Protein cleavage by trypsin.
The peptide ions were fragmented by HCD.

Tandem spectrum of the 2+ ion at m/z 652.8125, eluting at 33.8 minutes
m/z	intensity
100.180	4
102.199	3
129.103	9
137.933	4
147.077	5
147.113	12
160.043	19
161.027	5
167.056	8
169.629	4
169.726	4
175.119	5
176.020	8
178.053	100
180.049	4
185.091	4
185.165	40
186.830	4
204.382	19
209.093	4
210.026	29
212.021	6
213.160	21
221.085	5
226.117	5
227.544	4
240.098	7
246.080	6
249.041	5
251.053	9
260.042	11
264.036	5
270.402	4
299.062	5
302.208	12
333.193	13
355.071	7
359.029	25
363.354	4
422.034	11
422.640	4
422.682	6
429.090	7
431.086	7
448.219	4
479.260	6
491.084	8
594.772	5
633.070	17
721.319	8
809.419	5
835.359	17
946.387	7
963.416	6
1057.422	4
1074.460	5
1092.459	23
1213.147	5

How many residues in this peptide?
Number of residues: 11.

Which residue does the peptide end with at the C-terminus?
K (lysine).

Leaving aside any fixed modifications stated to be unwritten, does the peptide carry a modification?
No, none to report.

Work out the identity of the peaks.
y_1 (147.113); y_2 (333.193); y_3 (448.219); y_6 (721.319); y_7 (835.359); y_8 (963.416); y_9 (1092.459); b_2 (213.160); y_1-H2O (129.103); y_8-NH3 (946.387); y_9-H2O (1074.460); a_2 (185.165)

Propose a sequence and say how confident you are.
LVEQNGTDDWK
Reliability: very high

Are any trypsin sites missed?
There are none.

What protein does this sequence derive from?
Transcriptional activator Myb (MYB, P10242), residues 54 to 64.